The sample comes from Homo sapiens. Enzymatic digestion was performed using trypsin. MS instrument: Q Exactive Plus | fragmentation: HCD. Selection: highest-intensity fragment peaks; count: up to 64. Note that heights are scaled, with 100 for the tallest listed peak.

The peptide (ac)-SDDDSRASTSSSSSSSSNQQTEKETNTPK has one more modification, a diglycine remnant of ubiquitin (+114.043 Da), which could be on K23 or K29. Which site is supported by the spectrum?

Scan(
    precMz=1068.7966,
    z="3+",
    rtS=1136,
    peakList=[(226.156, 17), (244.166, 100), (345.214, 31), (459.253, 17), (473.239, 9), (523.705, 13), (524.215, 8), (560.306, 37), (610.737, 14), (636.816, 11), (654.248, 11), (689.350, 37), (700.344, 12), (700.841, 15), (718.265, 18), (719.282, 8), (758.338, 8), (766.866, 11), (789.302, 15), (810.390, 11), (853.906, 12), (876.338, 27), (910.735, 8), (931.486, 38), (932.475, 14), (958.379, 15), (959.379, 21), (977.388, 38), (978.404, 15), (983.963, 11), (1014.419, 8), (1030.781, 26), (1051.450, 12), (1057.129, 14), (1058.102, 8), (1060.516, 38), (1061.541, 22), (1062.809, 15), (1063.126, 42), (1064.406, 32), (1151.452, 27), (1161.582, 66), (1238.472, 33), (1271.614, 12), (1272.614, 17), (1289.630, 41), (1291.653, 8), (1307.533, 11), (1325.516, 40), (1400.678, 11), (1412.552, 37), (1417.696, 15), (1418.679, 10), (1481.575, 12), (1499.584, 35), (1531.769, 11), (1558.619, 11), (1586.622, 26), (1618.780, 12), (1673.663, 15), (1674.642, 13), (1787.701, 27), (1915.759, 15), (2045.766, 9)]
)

Ion evidence (y2 at 244.166, y5 at 560.306 and y6 at 689.350) fits K23, not K29. The modification sits at K23, so the peptide is (ac)-SDDDSRASTSSSSSSSSNQQTEK(gg)ETNTPK.

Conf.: firm, 99%
Peak assignments: 226.156 [y2-H2O], 244.166 [y2], 345.214 [y3], 459.253 [y4], 473.239 [int TEK(gg)], 523.705 [b10-H2O++], 560.306 [y5], 610.737 [b12-H2O++], 636.816 [y10-NH3++], 654.248 [b13-H2O++], 689.350 [y6], 700.344 [y11-H2O++], 700.841 [y11-NH3++], 718.265 [b6], 789.302 [b7], 876.338 [b8], 931.486 [y7], 958.379 [b19++], 959.379 [b9-H2O], 977.388 [b9], 983.963 [y17++], 1060.516 [y8], 1062.809 [parent-H2O+++], 1063.126 [parent-NH3+++], 1064.406 [b10], 1151.452 [b11], 1161.582 [y9], 1238.472 [b12], 1271.614 [y10-H2O], 1272.614 [y10-NH3], 1289.630 [y10], 1325.516 [b13], 1400.678 [y11-NH3], 1412.552 [b14], 1417.696 [y11], 1481.575 [b15-H2O], 1499.584 [b15], 1531.769 [y12], 1558.619 [a16], 1586.622 [b16], 1618.780 [y13], 1673.663 [b17], 1787.701 [b18], 1915.759 [b19]